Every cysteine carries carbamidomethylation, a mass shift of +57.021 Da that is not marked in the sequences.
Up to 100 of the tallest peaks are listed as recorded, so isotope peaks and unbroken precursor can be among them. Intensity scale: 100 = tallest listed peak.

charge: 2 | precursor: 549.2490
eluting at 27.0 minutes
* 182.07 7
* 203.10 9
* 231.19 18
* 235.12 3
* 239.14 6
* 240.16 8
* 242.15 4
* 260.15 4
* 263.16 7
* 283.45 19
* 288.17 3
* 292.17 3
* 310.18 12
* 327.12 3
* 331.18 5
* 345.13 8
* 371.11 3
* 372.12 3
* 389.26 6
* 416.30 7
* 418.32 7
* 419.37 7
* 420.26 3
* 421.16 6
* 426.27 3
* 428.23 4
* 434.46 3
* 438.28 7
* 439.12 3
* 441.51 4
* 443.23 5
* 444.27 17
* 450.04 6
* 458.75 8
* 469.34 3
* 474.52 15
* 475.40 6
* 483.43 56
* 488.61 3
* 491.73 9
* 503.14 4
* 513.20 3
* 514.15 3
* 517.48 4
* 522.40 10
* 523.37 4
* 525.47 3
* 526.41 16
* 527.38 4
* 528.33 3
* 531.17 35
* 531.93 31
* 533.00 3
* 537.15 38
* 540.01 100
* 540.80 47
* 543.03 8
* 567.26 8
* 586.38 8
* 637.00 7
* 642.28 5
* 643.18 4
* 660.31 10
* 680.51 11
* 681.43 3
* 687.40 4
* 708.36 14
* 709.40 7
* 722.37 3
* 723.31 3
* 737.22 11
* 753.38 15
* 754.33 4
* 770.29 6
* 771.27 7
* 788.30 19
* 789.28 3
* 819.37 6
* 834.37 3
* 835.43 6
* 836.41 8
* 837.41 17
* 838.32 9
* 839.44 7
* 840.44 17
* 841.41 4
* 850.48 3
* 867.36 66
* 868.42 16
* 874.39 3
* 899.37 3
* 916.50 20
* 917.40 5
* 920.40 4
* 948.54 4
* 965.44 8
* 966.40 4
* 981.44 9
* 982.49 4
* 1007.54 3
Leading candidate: TENWEQKY
Conf.: almost certain
Modified residues: none
Theoretical neutral mass: 1096.4825 Da
Mass error: +0.8 ppm
Explained intensity: 40%
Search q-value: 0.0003
Protein match: Neprilysin (MME, P08473)
Measured neutral mass: 1096.483 Da
Termini: one end was not made by the enzyme
Marked peaks: 182.07 y1+, 203.10 a2+, 231.19 b2+, 292.17 y2-H2O+, 310.18 y2+, 327.12 b3-H2O+, 345.13 b3+, 438.28 y3+, 439.12 y3+ M+1, 458.75 b7++, 513.20 b4-H2O+, 531.17 b4+, 540.01 prec-H2O++, 567.26 y4+, 642.28 b5-H2O+, 660.31 b5+, 753.38 y5+, 754.33 y5+ M+1, 770.29 b6-H2O+, 771.27 b6-NH3+, 788.30 b6+, 789.28 b6+ M+1, 867.36 y6+, 868.42 y6+ M+1, 899.37 b7-NH3+, 916.50 b7+, 917.40 b7+ M+1

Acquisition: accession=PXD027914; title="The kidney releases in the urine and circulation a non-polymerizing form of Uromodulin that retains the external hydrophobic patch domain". Sample organism: Homo sapiens. Conditions of this sample: method: Orbitrap Fusion Lumos, chymotrypsin digest, CID. The enzyme used for digestion was chymotrypsin. Frag. method: CID. Fragment masses are of low resolution, good to about 0.5 m/z.